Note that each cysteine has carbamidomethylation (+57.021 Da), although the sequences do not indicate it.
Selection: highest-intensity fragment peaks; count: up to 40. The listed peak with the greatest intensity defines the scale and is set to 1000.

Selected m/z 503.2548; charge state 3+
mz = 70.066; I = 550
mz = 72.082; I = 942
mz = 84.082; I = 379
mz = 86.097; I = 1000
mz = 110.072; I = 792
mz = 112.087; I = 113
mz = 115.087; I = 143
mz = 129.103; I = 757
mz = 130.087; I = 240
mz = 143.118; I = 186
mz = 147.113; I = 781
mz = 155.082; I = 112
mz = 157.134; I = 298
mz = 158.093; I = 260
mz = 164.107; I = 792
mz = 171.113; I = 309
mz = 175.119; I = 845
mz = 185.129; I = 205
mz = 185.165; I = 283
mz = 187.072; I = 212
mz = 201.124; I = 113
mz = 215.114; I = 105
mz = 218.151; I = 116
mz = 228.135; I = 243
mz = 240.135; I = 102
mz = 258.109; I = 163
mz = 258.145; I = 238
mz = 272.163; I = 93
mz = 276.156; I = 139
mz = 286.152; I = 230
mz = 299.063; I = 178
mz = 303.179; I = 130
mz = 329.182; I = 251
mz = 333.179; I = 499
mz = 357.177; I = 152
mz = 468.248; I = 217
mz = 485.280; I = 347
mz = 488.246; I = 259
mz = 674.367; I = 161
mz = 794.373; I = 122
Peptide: TVQEILDHENPGR
Reliability: fairly high
Modified residues: none
Theoretical neutral mass: 1506.7427 Da
Matched intensity: 39%
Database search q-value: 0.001
Measured neutral mass: 1506.743 Da
Order not fixed by the main ion series: T1-V2, E4-G12
Ion assignments:
imm. P: 70.066
imm. V: 72.082
imm. L/I: 86.097
imm. H: 110.072
imm. R-NH3: 112.087
y1-NH3: 158.093
y1: 175.119
b2: 201.124
y2-NH3: 215.114
b3: 329.182
int. VQE: 357.177

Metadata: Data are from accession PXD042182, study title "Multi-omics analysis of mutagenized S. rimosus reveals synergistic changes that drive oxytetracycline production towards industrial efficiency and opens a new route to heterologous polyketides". The sample material stems from Streptomyces rimosus subsp. rimosus. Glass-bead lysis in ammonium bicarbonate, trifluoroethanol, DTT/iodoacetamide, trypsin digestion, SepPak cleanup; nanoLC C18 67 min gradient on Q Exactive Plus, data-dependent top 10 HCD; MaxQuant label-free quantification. Sample details: material: cells. Proteins were subjected to digestion with trypsin. Fragment m/z values are singly charged equivalents where a charge could be assigned, and as recorded otherwise.